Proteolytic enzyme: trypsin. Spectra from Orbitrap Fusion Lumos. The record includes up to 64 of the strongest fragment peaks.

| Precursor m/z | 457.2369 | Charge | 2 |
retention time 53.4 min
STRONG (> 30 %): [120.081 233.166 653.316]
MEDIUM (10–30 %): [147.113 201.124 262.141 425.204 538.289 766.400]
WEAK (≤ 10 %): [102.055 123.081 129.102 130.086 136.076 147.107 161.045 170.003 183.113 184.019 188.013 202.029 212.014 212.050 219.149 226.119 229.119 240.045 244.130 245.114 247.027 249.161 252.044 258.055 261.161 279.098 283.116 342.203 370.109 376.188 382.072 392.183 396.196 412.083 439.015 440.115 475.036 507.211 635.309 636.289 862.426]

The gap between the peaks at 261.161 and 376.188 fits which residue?
Gap 115.027: aspartate (D), residue mass 115.027.

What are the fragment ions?
147.113 [y1+ +K], 262.141 [y2+ +D], 425.204 [y3+ +Y], 538.289 [y4+ +I], 653.316 [y5+ +D], 766.400 [y6+ +L], 261.161 [b2+ +FL], 376.188 [b3+ +D], 129.102 [y1-H2O+], 130.086 [y1-NH3+], 244.130 [y2-H2O+], 245.114 [y2-NH3+], 635.309 [y5-H2O+], 636.289 [y5-NH3+], 233.166 [a2+], 201.124 [int(LD-CO)], 229.119 [int(LD)], 279.098 [int(YD)], 342.203 [int(LDI)], 392.183 [int(DIY)], 507.211 [int(DIYD)], 120.081 [immonium F], 136.076 [immonium Y]

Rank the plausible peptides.
FLDIYDK (confidence 99%)

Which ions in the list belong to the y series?
y1, y2, y3, y4, y5 and y6.